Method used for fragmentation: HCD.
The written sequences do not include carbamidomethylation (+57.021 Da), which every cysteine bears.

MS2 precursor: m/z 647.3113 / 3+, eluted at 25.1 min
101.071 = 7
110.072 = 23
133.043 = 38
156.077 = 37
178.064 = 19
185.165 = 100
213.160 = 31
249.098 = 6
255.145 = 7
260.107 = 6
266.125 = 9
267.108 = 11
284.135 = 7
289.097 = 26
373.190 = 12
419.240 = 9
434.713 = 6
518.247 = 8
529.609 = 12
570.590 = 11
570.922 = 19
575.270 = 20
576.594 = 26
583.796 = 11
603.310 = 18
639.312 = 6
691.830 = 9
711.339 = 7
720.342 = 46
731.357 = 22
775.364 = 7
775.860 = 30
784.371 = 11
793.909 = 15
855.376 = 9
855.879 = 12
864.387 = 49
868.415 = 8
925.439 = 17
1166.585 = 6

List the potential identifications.
LVCQGSEGALGHGVGPHQH
Posterior probability: 99%

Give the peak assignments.
imm Q 101.071, imm H 110.072, imm C(cam) 133.043, y_1 156.077, a_2 185.165, b_2 213.160, internal VC 260.107, y_2-H2O 266.125, y_2-NH3 267.108, y_2 284.135, internal CQ 289.097, b_3 373.190, y_8++ 434.713, y_4 518.247, y_5 575.270, y_17+++ 576.594, y_12++ 583.796, y_13-H2O++ 639.312, y_14++ 691.830, y_15-H2O++ 711.339, y_15++ 720.342, y_7 731.357, y_16-H2O++ 775.364, y_16-NH3++ 775.860, y_16++ 784.371, y_17-H2O++ 855.376, y_17-NH3++ 855.879, y_17++ 864.387, y_8 868.415, y_9 925.439, y_12 1166.585